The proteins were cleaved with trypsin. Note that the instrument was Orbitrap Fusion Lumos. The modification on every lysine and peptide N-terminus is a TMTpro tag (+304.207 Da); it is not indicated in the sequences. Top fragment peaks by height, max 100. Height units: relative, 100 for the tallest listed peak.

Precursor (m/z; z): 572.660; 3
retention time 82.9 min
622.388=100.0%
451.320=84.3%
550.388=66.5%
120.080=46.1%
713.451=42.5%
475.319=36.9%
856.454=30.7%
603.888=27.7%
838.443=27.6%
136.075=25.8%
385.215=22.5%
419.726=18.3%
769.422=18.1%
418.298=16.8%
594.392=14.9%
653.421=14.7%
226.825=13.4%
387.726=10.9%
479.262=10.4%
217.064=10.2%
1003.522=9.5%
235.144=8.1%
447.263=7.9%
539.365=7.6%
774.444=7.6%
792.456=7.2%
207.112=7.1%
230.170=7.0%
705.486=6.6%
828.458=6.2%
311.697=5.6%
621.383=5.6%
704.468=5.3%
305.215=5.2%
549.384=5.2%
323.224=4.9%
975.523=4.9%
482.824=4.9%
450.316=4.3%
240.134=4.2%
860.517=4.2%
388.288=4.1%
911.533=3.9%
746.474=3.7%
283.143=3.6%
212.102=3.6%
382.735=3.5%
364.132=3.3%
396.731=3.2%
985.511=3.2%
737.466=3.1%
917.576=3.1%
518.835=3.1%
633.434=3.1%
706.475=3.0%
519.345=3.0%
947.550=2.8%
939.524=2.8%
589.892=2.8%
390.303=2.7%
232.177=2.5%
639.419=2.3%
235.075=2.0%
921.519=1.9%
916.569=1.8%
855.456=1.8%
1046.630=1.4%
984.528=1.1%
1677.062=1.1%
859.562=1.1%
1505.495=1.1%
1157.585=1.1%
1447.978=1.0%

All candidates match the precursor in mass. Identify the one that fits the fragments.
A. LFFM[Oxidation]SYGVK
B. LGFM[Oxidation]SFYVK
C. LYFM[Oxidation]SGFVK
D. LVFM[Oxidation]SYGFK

Candidate B. Counting the matched b and y ions gives 3 for A, 11 for B, 3 for C and 2 for D.

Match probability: 99%
Marked peaks:
622.388	b3
451.320	y1
550.388	y2
120.080	imm. F
713.451	y3
475.319	b2
856.454	b5
838.443	b5-18
136.075	imm. Y
769.422	b4
418.298	b1
594.392	a3
217.064	internal-M[Oxidation]S-18
1003.522	b6
792.456	b5-64
828.458	a5
305.215	intact tag
975.523	a6
860.517	y4
985.511	b6-18
947.550	y5
939.524	b6-64
390.303	a1
235.075	internal-M[Oxidation]S